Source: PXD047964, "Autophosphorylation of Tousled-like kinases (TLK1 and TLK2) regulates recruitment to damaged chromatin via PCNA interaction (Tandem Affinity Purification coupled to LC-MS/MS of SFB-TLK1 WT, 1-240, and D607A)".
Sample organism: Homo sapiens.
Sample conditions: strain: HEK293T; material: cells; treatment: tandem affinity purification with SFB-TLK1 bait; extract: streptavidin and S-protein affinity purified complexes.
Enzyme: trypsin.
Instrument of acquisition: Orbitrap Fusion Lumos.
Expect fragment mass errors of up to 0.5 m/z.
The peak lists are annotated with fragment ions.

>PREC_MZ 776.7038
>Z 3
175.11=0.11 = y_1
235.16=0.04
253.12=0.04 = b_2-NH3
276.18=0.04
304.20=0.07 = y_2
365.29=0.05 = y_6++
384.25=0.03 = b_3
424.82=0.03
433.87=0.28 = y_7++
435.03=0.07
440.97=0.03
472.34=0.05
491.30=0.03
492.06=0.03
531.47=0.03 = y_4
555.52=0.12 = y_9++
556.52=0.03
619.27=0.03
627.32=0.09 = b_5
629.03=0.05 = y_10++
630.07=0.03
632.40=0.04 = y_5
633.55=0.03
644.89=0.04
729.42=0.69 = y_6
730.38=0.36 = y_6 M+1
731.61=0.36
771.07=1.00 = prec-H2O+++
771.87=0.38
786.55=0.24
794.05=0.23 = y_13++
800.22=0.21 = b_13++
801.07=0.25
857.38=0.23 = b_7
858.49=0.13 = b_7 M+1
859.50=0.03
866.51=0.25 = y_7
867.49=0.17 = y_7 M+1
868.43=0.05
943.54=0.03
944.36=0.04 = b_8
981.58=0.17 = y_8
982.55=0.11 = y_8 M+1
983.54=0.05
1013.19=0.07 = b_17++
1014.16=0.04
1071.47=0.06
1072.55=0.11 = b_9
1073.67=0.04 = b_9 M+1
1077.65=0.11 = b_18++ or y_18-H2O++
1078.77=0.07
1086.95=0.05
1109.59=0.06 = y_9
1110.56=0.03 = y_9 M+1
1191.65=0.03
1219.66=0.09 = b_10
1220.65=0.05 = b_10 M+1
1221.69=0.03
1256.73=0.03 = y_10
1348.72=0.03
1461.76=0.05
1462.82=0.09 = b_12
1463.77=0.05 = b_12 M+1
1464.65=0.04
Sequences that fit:
#1 RINNEDN[+0.9840]SQFKDHPTLNER - 0.90
#2 RINNEDNSQ[+0.9840]FKDHPTLNER - 0.05
The peaks do not settle the modification site.
Chemical formula: C96H150N32O36
Cleavages seen: 14 of 18